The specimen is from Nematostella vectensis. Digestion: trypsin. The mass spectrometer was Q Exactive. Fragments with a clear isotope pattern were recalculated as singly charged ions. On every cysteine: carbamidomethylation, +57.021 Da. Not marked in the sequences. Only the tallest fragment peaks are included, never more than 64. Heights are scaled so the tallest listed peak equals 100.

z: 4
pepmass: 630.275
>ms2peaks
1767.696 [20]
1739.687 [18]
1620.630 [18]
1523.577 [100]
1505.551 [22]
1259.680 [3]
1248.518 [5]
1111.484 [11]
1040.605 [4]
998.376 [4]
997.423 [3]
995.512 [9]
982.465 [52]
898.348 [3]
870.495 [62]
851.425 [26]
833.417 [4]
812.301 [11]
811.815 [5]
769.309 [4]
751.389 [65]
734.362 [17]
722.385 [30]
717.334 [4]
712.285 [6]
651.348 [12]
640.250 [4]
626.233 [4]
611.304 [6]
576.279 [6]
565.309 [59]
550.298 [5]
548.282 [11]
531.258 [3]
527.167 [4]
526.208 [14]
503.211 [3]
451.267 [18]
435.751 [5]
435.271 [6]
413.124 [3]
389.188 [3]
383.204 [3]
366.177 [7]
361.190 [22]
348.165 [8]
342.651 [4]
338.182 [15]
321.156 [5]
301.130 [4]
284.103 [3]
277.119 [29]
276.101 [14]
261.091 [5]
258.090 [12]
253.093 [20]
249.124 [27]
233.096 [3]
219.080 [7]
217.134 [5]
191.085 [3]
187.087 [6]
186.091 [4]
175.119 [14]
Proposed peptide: HDLCWGEVNHCDPFWNLYR - 99%
Modified residues: only the fixed ones
Molecular formula: C113H152N32O31S2
Backbone bonds with an ion: 15 of 18
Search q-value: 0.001
Measured neutral mass: 2517.071 Da
Residues whose order the peaks leave open: H1-D2, N9-H10, C11-D12
Interpreted peaks:
175.119,y1
253.093,b2
301.130,internal WN
321.156,y2-NH3
338.182,y2
348.165,b3-H2O
366.177,b3
413.124,internal HCD
451.267,y3
526.208,b4
527.167,internal NHCD
548.282,y4-NH3
565.309,y4
712.285,b5
734.362,y5-NH3
751.389,y5
769.309,b6
898.348,b7
995.512,y7
997.423,b8
1248.518,b10
1523.577,b12
1620.630,b13
1767.696,b14